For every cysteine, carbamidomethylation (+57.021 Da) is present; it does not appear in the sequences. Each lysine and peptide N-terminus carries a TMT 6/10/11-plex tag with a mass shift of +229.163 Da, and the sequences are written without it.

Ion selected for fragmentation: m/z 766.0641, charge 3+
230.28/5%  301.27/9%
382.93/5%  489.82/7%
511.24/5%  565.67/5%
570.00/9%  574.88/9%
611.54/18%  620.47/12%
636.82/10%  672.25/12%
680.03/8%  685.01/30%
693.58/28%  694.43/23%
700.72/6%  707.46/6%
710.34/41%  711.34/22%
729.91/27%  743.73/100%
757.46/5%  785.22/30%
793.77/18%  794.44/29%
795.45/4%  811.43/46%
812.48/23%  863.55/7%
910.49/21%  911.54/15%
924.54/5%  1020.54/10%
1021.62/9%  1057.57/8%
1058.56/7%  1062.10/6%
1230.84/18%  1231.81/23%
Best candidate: HGALVGVDCTFVTPYFQR, probability 99%
Modified residues: only the fixed ones
Monoisotopic mass: 2295.1673 Da
Precursor mass error: +1.4 ppm
Share of listed intensity explained: 62%
Bonds covered: 9 of 17
Organism: Paratrimastix pyriformis
Observed mass: 2295.170 Da
Order taken from the database: H1-V5, P14-R18
Labelled peaks:
| m/z | ion |
|---|---|
| 710.34 | y5 |
| 811.43 | y6 |
| 910.49 | y7 |
| 1057.57 | y8 |
| 707.46 | b5 |
| 382.93 | b6 2+ |
| 863.55 | b7 |
| 489.82 | b8 2+ |
| 570.00 | b9 2+ |
| 620.47 | b10 2+ |
| 743.73 | b12 2+ |
| 793.77 | b13 2+ |
| 611.54 | b10-H2O 2+ |
| 685.01 | b11-H2O 2+ |
| 785.22 | b13-H2O 2+ |
| 711.34 | y5 isotope |
| 812.48 | y6 isotope |
| 911.54 | y7 isotope |
| 1058.56 | y8 isotope |

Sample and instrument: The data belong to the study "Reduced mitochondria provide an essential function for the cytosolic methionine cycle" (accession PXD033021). Sample source (organism): Paratrimastix pyriformis. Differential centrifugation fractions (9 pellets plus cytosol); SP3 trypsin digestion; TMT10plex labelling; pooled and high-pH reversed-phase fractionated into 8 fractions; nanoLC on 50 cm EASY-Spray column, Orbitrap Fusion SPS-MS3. Peptides were generated by digestion with trypsin. Acquisition: CID on Orbitrap Fusion. Low-resolution MS/MS; allow 0.5 m/z on fragment masses.